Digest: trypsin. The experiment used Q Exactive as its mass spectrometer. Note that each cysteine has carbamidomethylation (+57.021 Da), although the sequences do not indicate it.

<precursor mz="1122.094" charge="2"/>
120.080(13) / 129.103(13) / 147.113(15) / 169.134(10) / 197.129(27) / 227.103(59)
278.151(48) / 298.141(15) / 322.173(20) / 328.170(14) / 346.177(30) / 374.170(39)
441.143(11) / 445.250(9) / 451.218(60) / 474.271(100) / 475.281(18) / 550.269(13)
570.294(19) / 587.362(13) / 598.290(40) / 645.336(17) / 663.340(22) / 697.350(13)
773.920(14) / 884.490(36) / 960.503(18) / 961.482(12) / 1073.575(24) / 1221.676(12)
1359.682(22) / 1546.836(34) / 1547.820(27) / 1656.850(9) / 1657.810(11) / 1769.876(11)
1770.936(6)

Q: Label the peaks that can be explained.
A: y1 +K at 147.113, y2 +M at 278.151, y4 +PV at 474.271, y5 +I at 587.362, y8 +PAE at 884.490, y11 +HSI at 1221.676, y14 +PLD at 1546.836, y14++ at 773.920, b3 +(-17.03)-QLP at 322.173, b4 +E at 451.218, b5 +F at 598.290, b6 +V at 697.350, b12 at 1359.682, b15 +PAE at 1656.850, b16 +I at 1769.876, y1-H2O at 129.103, a2 at 197.129, a5 at 570.294, int. PE at 227.103, int. PAE at 298.141, int. PVM at 328.170, int. PEF at 374.170, imm. F at 120.080

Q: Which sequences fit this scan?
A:
#1 (-17.03)-QLPEFVPLDHSIPAEIPVMK (confidence 99%)

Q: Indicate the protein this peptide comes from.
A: Mitochondrial ribosomal protein S30 (Mrps30, A0A8I6AUY4), residues 238 to 257.

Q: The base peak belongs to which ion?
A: m/z 474.271 is identified as y4, representing the last 4 residues (PVMK), charge 1+.

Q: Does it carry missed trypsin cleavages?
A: None present.